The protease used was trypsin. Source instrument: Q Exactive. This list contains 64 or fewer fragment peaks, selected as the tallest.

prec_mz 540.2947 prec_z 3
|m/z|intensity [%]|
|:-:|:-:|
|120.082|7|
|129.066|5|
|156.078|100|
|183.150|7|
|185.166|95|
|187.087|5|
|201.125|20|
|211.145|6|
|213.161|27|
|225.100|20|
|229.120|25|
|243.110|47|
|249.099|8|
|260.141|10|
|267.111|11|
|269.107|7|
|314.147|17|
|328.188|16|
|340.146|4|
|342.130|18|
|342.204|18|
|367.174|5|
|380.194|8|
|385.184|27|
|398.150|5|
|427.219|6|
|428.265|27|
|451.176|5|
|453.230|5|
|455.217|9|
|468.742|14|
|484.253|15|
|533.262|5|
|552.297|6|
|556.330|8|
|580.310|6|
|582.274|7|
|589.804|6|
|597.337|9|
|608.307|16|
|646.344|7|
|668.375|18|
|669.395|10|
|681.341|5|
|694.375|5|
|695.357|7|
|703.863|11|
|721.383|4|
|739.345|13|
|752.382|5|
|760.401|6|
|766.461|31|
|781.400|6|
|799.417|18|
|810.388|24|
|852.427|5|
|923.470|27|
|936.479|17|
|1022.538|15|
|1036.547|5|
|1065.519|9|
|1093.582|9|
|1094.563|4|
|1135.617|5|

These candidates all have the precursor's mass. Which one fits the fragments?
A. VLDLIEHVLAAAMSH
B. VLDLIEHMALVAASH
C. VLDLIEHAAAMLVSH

The answer is B.

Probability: 99%
Explained peaks:
156.078 y1
185.166 a2
201.125 internal-LD-CO
213.161 b2
225.100 y2-H2O
229.120 internal-LD
243.110 y2
249.099 internal-EH-H2O
267.111 internal-EH
269.107 internal-HM
314.147 y3
328.188 b3
340.146 internal-HMA
342.204 internal-LDL
367.174 y4-H2O
380.194 internal-IEH
385.184 y4
398.150 internal-EHM
453.230 internal-HMAL
468.742 y9(2+)
484.253 y5
533.262 y10(2+)
589.804 y11(2+)
597.337 y6
646.344 y12(2+)
668.375 y7
703.863 y13(2+)
760.401 y14(2+)
781.400 y8-H2O
799.417 y8
936.479 y9
1022.538 b9
1065.519 y10
1135.617 b10